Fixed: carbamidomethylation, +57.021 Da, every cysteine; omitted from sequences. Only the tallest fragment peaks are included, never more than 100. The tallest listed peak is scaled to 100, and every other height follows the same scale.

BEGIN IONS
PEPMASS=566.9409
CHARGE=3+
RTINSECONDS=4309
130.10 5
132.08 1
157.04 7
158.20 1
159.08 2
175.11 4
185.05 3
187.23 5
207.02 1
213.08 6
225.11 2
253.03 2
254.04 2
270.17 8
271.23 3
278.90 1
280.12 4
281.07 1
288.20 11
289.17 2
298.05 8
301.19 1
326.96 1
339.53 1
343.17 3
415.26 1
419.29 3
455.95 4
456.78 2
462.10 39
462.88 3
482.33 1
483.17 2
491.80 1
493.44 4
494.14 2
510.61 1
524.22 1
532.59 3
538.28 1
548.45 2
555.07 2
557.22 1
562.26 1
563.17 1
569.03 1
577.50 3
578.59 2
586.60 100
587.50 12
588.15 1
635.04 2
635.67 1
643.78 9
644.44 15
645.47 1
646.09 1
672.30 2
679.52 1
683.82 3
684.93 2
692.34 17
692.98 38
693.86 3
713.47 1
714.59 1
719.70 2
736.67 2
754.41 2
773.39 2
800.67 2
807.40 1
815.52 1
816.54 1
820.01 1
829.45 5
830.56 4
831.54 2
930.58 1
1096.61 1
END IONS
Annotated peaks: y1 +R at 175.11, y2 +L at 288.20, y3 +M at 419.29, y7 at 829.45, y8++ +R at 493.44, y9++ +W at 586.60, y10++ +D at 643.78, y11++ +P at 692.34, y11+++ at 462.10, y1-H2O at 157.04, y2-H2O at 270.17, y9-H2O++ at 577.50, b2-H2O at 298.05
Candidate: EWPDWRPPSEMLR (almost certain, 99%)
Mods: none
Monoisotopic mass: 1697.7984 Da
Error: +1.4 ppm
Intensity explained: 54%
Backbone bonds with an ion: 8 of 12
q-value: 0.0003
Source protein: L,D-transpeptidase (KEC54_14920, A0A2N9AQX6)
Position in protein: 137-149
Neutral mass: 1697.801 Da
Order not shown by the fragments: E1-W2, P7-E10

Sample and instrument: This one is from Methylorubrum extorquens PA1. Conditions of this sample: strain: PA1; material: bacterial cells. enzyme=trypsin. Instrument and fragmentation method: Orbitrap Fusion, HCD. Low-resolution MS/MS; allow 0.5 m/z on fragment masses.